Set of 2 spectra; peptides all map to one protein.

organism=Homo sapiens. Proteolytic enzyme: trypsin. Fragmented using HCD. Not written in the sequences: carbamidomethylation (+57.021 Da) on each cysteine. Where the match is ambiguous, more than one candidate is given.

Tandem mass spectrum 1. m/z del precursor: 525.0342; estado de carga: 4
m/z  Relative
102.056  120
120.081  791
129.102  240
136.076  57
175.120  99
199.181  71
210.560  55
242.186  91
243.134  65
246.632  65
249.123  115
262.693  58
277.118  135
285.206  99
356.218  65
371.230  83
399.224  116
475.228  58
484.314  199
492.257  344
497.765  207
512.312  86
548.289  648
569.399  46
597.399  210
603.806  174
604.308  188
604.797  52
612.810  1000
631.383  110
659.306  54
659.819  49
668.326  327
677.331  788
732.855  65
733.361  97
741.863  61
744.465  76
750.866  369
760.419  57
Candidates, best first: {"LKELIFEETARFQPGYR": "99%"}
Marked peaks: [(102.06, "Imm-E"), (120.08, "Imm-F"), (136.08, "Imm-Y"), (175.12, "y1"), (242.19, "b2"), (243.13, "internal-EL"), (246.63, "y4²⁺"), (249.12, "internal-FE-CO"), (277.12, "internal-FE"), (356.22, "internal-ELI"), (371.23, "b3"), (475.23, "y4-NH3"), (484.31, "b4"), (492.26, "y4"), (497.77, "y8²⁺"), (548.29, "y9²⁺"), (569.40, "a5"), (597.40, "b5"), (603.81, "y10-H2O²⁺"), (604.31, "y10-H2O²⁺ isotope"), (612.81, "y10²⁺"), (668.33, "y11-H2O²⁺"), (677.33, "y11²⁺"), (741.86, "y12-H2O²⁺"), (744.47, "b6"), (750.87, "y12²⁺")]

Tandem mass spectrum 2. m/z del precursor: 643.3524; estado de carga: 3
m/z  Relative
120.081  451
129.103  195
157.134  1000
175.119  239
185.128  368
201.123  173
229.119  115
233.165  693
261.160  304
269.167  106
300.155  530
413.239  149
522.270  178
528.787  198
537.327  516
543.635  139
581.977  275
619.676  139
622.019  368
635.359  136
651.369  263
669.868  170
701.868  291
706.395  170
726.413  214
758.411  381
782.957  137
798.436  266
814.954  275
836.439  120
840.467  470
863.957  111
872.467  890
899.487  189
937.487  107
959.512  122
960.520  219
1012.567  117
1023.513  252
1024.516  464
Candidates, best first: {"ALDLLDKM[+15.9949]LTFNPHKR": "99%"}
Marked peaks: [(120.08, "Imm-F"), (157.13, "a2"), (175.12, "y1"), (185.13, "b2"), (201.12, "internal-LD-CO"), (229.12, "internal-LD"), (269.17, "y4²⁺"), (300.16, "b3"), (413.24, "b4"), (537.33, "y4"), (543.64, "y13³⁺"), (581.98, "y14³⁺"), (619.68, "y15³⁺"), (622.02, "precursor-CH4SO³⁺"), (651.37, "y5"), (669.87, "y11-CH4SO²⁺"), (701.87, "y11²⁺"), (726.41, "y12-CH4SO²⁺"), (758.41, "y12²⁺"), (782.96, "y13-CH4SO²⁺"), (798.44, "y6"), (814.95, "y13²⁺"), (840.47, "y14-CH4SO²⁺"), (863.96, "y14-NH3²⁺"), (872.47, "y14²⁺"), (899.49, "y7"), (1012.57, "y8")]
Probable second peptide in the scan: FLSTEAISIM[+15.9949]R/2 at m/z 642.34, with b2 261.16, y4 522.27, y5 635.36, y6 706.40, y9 1023.51

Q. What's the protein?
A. Mitogen-activated protein kinase 1 (MAPK1, P28482).

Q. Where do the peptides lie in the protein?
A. ALDLLDKMLTFNPHKR (286-301), LKELIFEETARFQPGYR (343-359).

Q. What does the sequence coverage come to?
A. 33 of 360 residues covered (9%).